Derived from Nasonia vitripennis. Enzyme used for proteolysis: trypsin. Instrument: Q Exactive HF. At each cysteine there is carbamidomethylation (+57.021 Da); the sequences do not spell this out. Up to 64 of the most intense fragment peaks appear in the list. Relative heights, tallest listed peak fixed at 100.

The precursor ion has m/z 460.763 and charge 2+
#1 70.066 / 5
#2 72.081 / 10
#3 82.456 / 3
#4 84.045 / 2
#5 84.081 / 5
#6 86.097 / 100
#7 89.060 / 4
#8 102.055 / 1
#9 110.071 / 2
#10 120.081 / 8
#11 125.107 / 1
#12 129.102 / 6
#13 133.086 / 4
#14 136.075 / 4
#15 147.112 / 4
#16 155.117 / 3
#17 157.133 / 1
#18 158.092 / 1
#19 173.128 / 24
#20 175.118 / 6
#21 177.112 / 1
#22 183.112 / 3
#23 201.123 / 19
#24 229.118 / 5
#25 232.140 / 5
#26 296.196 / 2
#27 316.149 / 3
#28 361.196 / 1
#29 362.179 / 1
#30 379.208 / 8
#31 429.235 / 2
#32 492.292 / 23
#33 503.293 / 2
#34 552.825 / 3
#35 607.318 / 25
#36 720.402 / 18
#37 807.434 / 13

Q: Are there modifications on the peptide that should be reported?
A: No reportable modification.

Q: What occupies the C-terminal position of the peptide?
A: Arginine, symbol R.

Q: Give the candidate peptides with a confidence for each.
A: {"LSLDLFGR": 0.99}

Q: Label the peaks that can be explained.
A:
86.097: imm L/I
120.081: imm F
158.092: y1-NH3+
173.128: a2+
175.118: y1+
183.112: b2-H2O+
201.123: b2+
229.118: int(LD)
232.140: y2+
296.196: b3-H2O+
316.149: int(SLD)
361.196: y3-H2O+
362.179: y3-NH3+
379.208: y3+
429.235: b4+
492.292: y4+
607.318: y5+
720.402: y6+
807.434: y7+

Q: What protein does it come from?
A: E3 ubiquitin-protein ligase UBR5 (A0A7M7HGS1), residues 2328 to 2335; the same sequence is also encoded elsewhere (other genes: 5).